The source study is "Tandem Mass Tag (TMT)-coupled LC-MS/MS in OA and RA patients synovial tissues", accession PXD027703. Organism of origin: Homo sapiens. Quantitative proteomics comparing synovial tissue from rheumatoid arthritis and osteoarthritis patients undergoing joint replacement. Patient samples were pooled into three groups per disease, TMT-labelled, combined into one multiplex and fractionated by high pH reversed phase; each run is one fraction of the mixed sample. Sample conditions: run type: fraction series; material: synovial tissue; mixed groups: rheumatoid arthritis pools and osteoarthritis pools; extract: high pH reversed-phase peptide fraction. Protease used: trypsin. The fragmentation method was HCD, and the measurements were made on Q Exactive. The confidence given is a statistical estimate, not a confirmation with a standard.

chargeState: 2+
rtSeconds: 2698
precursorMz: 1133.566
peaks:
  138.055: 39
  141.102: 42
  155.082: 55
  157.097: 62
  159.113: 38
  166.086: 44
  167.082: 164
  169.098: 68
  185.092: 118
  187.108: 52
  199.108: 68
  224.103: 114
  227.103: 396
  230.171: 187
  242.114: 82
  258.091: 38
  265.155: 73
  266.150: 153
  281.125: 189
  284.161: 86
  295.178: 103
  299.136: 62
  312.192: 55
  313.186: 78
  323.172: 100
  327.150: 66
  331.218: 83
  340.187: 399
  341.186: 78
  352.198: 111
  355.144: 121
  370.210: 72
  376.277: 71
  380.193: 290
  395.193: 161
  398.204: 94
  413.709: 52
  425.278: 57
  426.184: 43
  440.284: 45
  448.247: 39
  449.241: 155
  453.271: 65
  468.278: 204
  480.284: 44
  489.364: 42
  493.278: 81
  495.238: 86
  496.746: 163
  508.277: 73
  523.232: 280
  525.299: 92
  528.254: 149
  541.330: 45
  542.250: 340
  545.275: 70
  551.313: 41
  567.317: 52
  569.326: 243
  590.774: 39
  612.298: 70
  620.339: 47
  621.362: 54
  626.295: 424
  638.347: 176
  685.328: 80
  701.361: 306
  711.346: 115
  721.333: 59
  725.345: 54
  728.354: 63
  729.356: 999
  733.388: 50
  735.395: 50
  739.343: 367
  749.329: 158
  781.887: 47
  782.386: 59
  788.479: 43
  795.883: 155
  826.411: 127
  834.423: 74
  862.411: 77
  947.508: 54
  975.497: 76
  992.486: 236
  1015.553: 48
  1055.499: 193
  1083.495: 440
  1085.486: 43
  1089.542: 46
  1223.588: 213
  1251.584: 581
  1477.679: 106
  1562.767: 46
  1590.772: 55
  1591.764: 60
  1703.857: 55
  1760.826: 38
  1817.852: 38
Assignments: 166.086 is y1 | 224.103 is int(GPS-H2O) | 230.171 is cleaved tag | 242.114 is int(GPS) | 265.155 is y2 | 266.150 is int(PAP) | 284.161 is int(PSV) | 299.136 is int(GGPS) | 331.218 is b1 | 340.187 is int(PEL) | 355.144 is int(C(+57.02)PP) | 395.193 is int(PAPE) | 426.184 is int(PC(+57.02)PA) | 440.284 is a2 | 449.241 is y4 | 453.271 is int(PELL) | 468.278 is b2 | 508.277 is int(PAPEL) | 523.232 is int(PPC(+57.02)PA) | 541.330 is a3 | 545.275 is y6-H2O | 551.313 is b3-H2O | 567.317 is int(PELLGG) | 569.326 is b3 | 621.362 is int(PAPELL) | 626.295 is b9++ | 701.361 is a4 | 711.346 is b4-H2O | 729.356 is b4 | 739.343 is b11++ | 795.883 is b12++ | 826.411 is b5 | 992.486 is b17-H2O++ | 1015.553 is y10 | 1055.499 is a7 | 1083.495 is b7 | 1223.588 is a9 | 1251.584 is b9 | 1477.679 is b11 | 1562.767 is a12 | 1590.772 is b12 | 1591.764 is b12 M+1 | 1703.857 is b13
Potential peptides:
1) (+229.16)-THTC(+57.02)PPC(+57.02)PAPELLGGPSVF (0.99)
PTMs: a TMT 6/10/11-plex tag on the N-terminus, carbamidomethylation on C4 and carbamidomethylation on C7
Formula: C98[13C]4H157N24[15N]O29S2
Intensity explained: 60%
Bond coverage: 13 of 18
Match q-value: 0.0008
Specificity: one end was not made by the enzyme
Residues the ladder does not order: P6-C7, P8-A9, P10-E11, P16-S17